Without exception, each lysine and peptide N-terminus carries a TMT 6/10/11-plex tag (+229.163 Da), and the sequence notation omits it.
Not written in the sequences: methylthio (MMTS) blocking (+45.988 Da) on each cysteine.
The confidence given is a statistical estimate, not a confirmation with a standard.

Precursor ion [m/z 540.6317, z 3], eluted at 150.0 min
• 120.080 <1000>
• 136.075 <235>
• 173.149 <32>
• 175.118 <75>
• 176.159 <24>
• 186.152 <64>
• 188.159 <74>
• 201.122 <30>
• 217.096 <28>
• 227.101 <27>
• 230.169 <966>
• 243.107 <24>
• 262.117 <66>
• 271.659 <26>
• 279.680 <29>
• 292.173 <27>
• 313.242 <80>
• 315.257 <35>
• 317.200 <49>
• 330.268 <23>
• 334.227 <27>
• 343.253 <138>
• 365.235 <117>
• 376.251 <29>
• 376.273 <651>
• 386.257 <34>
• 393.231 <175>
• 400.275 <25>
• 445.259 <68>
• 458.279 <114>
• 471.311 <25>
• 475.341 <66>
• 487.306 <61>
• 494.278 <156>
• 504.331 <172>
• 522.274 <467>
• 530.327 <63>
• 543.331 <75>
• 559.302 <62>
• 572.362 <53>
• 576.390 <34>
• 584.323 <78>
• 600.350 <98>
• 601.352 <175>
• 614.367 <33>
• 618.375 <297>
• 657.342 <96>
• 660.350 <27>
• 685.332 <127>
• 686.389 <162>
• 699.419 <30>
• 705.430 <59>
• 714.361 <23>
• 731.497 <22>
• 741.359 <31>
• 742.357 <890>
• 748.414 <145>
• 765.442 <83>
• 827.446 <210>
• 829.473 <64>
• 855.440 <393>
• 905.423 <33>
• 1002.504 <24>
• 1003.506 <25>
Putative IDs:
- YEYGIFNQK (0.99)
Elemental formula: C71[13C]8H116N14[15N]2O20
Calculated monoisotopic mass: 1618.8761 Da
Share of listed intensity explained: 76%
Neutral mass: 1618.873 Da
Residues the ladder does not order: none
Ions assigned: y_1 = 376.27; y_2 = 504.33; y_3 = 618.38; y_4 = 765.44; b_1 = 393.23; b_2 = 522.27; b_3 = 685.33; b_4 = 742.36; b_5 = 855.44; b_6 = 1002.50; y_2-NH3 = 487.31; y_3-NH3 = 601.35; y_4-NH3 = 748.41; a_1 = 365.24; a_2 = 494.28; a_3 = 657.34; a_4 = 714.36; a_5 = 827.45; NQ internal = 243.11; FN internal = 262.12; Imm-F = 120.08; Imm-Y = 136.08; intact tag = 230.17; b_6+i = 1003.51

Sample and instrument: Organisms in this study: Mus musculus and Rattus norvegicus. The proteins underwent trypsin digestion. Spectra from Q Exactive HF.